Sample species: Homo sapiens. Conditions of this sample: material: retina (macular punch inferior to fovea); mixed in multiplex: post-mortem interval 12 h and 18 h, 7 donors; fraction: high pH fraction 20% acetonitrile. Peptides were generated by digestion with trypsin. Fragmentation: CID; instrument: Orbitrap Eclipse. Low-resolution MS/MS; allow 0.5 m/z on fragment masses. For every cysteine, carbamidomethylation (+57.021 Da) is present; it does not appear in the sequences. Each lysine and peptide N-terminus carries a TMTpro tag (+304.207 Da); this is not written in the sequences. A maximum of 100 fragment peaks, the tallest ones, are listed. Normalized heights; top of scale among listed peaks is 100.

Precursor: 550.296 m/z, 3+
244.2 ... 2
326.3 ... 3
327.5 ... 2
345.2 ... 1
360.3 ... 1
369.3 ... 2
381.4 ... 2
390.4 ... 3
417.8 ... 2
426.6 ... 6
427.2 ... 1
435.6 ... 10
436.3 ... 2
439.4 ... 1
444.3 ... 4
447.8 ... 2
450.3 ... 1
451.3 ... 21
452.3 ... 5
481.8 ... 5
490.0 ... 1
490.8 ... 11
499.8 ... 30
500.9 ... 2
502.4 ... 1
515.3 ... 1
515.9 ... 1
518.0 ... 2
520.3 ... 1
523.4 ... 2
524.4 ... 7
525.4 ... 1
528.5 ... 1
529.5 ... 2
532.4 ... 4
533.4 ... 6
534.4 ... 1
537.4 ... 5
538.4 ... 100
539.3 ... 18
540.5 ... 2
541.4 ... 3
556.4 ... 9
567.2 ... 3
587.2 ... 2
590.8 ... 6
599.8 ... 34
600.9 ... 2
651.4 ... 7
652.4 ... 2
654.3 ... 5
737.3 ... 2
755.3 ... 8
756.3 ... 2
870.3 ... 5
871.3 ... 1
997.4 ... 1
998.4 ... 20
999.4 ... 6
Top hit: M[Oxidation]DSTDQISK (prob. 0.99)
PTMs: oxidation on M1; Calculated monoisotopic mass: 1647.8635 Da; Share of listed intensity explained: 64%; Bonds covered: 8 of 8; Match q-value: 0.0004
Assigned peaks:
  538.4 y2
  499.8 b6(2+)
  451.3 y1
  998.4 b6
  490.8 b6-H2O(2+)
  435.6 b5(2+)
  556.4 b7(2+)
  755.3 b4
  651.4 y3
  999.4 b6 M+1
  870.3 b5
  452.3 b1
  654.3 b3
  326.3 y3(2+)
  390.4 y4(2+)
  567.2 b2
  369.3 b4-H2O(2+)
  652.4 y3 M+1
  756.3 b4 M+1
  871.3 b5 M+1